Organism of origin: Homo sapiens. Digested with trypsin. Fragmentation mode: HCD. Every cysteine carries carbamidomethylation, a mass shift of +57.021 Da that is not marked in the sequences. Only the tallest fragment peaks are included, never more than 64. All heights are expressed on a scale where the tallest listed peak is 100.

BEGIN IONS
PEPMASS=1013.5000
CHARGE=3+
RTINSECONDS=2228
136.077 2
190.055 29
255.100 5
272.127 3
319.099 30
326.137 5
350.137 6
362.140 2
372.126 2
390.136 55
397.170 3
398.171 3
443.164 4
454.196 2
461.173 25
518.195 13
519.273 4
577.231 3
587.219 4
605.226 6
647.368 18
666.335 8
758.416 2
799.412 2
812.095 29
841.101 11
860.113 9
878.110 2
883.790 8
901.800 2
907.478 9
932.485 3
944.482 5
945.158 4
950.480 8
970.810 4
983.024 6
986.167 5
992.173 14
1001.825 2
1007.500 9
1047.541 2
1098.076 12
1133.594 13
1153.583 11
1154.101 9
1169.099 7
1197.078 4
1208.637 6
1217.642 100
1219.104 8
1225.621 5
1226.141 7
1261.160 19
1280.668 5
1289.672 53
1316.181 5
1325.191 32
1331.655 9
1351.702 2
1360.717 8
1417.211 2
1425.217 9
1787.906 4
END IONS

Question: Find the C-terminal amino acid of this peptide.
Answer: Lysine [K].

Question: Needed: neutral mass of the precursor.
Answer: In daltons, 3037.478, from (m/z − 1.00728) × 3.

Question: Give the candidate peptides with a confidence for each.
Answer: [Acetyl]-M[Oxidation]EAAGSPAATETGKYIASTQRPDGTWRK
P(correct): 99%

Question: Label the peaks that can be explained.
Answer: 1217.64 y22^2+; 390.14 b3; 1289.67 y24^2+; 1325.19 y25^2+; 319.10 b2; 190.06 b1; 461.17 b4; 1261.16 y23^2+; 647.37 y5; 992.17 precursor-64^3+; 518.20 b5; 1133.59 y20^2+; 1098.08 y19^2+; 1007.50 precursor-18^3+; 1425.22 y27^2+; 1360.72 y26^2+; 883.79 y25^3+; 950.48 y27^3+; 666.34 y11^2+; 1169.10 y21^2+; 605.23 b6; 983.02 y17^2+; 1208.64 y22-18^2+; 326.14 b3-64; 255.10 b2-64; 1316.18 y25-18^2+; 1280.67 y24-18^2+; 587.22 b6-18; 443.16 b4-18; 577.23 a6; 272.13 int(EAA); 932.49 y16^2+; 454.20 b5-64; 362.14 a3; 1047.54 y18^2+; 1351.70 y26-18^2+; 136.08 imm(Y); 372.13 b3-18; 758.42 y13^2+